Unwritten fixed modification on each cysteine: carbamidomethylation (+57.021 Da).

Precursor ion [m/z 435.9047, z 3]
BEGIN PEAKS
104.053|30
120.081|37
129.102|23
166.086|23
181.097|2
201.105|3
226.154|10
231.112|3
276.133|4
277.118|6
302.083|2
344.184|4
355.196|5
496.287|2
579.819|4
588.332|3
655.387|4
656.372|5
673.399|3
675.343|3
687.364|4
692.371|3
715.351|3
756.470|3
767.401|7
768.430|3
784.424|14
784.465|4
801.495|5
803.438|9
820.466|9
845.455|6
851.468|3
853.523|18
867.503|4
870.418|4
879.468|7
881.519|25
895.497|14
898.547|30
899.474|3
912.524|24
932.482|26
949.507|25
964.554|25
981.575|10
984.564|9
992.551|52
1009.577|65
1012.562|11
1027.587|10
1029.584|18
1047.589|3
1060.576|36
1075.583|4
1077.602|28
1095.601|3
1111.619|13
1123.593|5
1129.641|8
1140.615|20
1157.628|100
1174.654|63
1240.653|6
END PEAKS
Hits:
1. MPKEKRELQF (secure)
Monoisotopic mass: 1304.6911 Da; Precursor error: +0.9 ppm; Share of listed intensity explained: 51%; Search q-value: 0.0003; Measured neutral mass: 1304.692 Da; Order not fixed by the main ion series: R6-E7
Peak annotations:
104.053 imm M
120.081 imm F
166.086 y1
201.105 a2
226.154 PK internal
276.133 y2-H2O
277.118 y2-NH3
355.196 PKE internal
675.343 y5-NH3
692.371 y5
768.430 PKEKRE internal
803.438 y6-NH3
820.466 y6
899.474 b7
932.482 y7-NH3
949.507 y7
984.564 a8
1012.562 b8
1060.576 y8-NH3
1077.602 y8
1123.593 b9-NH3
1140.615 b9
1157.628 y9-NH3
1174.654 y9

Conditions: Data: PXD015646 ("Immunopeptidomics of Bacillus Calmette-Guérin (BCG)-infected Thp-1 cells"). The study looks for mycobacterial peptides presented by HLA molecules on THP-1 macrophages infected with BCG, to find new tuberculosis vaccine antigens. HLA class I (W6/32) peptides were eluted from infected cells under several conditions (live or heat-killed BCG, with or without IFN-gamma plus anti-IL10, harvested at 1 or 7 days). Each sample was split into two HPLC fraction pools. Sample details: organism: Homo sapiens infected with Mycobacterium bovis BCG; strain: THP-1; material: macrophage-like cells (PMA-differentiated); treatment: infection with BCG-GFP; extract: HLA class I-bound peptides (W6/32 immunoprecipitation); fraction: pooled odd HPLC fractions. Protease: none. The peptides were measured on Orbitrap Fusion Lumos.